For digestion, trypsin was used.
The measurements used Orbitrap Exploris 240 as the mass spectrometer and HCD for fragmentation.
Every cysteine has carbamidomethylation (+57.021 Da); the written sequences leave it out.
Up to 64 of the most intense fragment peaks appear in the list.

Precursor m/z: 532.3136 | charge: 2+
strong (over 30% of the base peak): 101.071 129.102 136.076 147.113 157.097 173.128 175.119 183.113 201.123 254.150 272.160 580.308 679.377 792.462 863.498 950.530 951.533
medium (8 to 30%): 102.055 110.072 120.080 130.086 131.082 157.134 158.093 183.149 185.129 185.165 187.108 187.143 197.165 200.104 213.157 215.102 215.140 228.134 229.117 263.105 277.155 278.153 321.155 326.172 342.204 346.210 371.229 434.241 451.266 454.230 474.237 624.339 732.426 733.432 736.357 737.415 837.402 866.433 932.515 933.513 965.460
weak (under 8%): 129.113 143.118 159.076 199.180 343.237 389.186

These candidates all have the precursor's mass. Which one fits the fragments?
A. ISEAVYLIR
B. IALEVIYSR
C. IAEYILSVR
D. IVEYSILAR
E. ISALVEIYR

(E)
b and y ions that find a matching peak: 4 for A, 3 for B, 3 for C, 4 for D and 9 for E.

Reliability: very likely
Peak labels:
m/z 102.055: imm. E
m/z 129.113: imm. R
m/z 131.082: SA-CO internal
m/z 136.076: imm. Y
m/z 157.134: AL-CO internal
m/z 158.093: y1-NH3
m/z 159.076: SA internal
m/z 173.128: a2
m/z 175.119: y1
m/z 183.113: b2-H2O
m/z 185.129: AL internal
m/z 185.165: LV-CO internal
m/z 201.123: b2
m/z 213.157: LV internal
m/z 229.117: VE internal
m/z 254.150: b3-H2O
m/z 272.160: b3
m/z 277.155: IY internal
m/z 321.155: y2-NH3
m/z 342.204: LVE internal
m/z 371.229: SALV internal
m/z 434.241: y3-NH3
m/z 451.266: y3
m/z 580.308: y4
m/z 679.377: y5
m/z 792.462: y6
m/z 863.498: y7
m/z 932.515: y8-H2O
m/z 933.513: y8-H2O iso1
m/z 950.530: y8
m/z 951.533: y8 iso1